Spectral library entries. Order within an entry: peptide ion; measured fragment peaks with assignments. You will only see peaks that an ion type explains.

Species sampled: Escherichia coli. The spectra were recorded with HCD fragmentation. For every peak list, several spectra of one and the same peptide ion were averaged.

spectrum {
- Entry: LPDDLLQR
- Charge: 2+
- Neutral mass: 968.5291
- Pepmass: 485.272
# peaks
158.092 -- 8 y1-NH3+
175.119 -- 39 y1+
183.150 -- 14 a2+
211.145 -- 6 b2+
286.151 -- 10 y2-NH3+
303.176 -- 16 y2+
328.114 -- 25 int(PDD)
329.123 -- 6 int(PDD) 13C
399.235 -- 5 y3-NH3+
413.207 -- 5 a4+
416.261 -- 21 y3+
428.730 -- 51 y7++
441.200 -- 12 b4+
529.345 -- 42 y4+
644.374 -- 51 y5+
741.392 -- 5 y6-H2O+
759.401 -- 100 y6+
856.453 -- 39 y7+
}
P(correct): 99%